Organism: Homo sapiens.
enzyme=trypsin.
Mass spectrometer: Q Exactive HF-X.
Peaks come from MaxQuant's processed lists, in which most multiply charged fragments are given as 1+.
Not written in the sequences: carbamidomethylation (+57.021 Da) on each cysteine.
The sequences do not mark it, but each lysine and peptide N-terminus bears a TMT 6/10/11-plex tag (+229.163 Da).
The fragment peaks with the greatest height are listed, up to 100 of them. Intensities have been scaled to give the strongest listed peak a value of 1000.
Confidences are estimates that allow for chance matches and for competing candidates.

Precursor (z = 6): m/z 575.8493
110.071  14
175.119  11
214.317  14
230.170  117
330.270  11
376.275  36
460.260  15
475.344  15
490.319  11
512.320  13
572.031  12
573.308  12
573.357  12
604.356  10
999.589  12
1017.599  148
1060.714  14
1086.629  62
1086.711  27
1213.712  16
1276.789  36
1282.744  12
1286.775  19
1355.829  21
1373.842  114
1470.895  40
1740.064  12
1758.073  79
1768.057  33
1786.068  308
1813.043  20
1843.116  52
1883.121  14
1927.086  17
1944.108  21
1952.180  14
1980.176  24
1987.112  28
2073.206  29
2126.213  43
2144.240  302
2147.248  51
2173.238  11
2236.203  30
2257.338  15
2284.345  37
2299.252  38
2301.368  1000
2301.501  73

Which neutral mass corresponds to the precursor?
The m/z less the proton mass (1.00728), all multiplied by 6, is 3449.052 Da.

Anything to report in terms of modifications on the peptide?
No, none to report.

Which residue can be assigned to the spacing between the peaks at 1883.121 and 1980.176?
The residue matching the gap of 97.055 is proline (P), residue mass 97.053.

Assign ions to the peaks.
y1+ +K 376.275 | y2+ +V 475.344 | y5+ +KVE 1060.714 | y7+ +SE 1276.789 | y8+ +P 1373.842 | y9+ +P 1470.895 | b3+ +EVD 573.308 | b5+ +SK 1017.599 | b7+ +PV 1213.712 | b10+ +SQK 1786.068 | b11+ +P 1883.121 | b12+ +P 1980.176 | y8-H2O+ 1355.829 | b5-H2O+ 999.589 | b8-H2O+ 1282.744 | b10-H2O+ 1768.057 | a10+ 1758.073 | a12+ 1952.180 | int SQK 573.357 | intact tag 230.170

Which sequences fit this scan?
{"EVDSKPVSQKPPPPSEKVEVK": "99%"}

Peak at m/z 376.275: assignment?
What appears at m/z 376.275 is y1+, namely the last residue (K), charge 1+.